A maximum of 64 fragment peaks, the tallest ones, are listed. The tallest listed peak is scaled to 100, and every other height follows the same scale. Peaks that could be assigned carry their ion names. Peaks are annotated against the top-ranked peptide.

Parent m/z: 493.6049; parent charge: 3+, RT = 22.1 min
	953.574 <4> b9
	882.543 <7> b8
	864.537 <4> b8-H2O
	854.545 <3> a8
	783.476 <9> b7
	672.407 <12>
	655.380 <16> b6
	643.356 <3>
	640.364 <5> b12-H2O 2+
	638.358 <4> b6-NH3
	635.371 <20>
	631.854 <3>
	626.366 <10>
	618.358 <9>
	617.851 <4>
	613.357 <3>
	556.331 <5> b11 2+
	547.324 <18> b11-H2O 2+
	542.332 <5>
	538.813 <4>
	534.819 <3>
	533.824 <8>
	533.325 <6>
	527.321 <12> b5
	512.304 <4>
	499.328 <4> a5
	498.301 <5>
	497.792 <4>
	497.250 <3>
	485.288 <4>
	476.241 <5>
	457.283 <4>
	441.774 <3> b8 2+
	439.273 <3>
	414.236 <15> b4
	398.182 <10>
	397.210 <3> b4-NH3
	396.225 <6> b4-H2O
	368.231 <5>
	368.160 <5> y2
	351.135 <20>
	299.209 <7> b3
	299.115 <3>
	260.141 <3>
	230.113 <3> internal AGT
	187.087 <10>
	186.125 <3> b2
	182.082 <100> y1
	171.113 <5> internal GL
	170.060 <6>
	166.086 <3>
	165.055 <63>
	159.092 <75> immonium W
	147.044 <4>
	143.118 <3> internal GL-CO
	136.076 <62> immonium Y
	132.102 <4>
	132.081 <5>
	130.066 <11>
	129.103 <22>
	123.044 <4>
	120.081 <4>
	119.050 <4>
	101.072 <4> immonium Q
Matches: {"KGLDIQKVAGTWY": "confident"}
Calculated monoisotopic mass: 1477.7929 Da
Explained intensity: 56%
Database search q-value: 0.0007
From protein: Beta-lactoglobulin (LGB, P02754)
Protein positions: 24-36
Termini: one end was not made by the enzyme

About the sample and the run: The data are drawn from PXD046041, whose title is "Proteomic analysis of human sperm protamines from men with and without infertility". The sample comes from Homo sapiens. Recorded for this sample: material: sperm; extract: acid-extracted protamines, gel bands of protamine 1 and 2. Digestion protease: chymotrypsin. Instrument used: Orbitrap Fusion Lumos.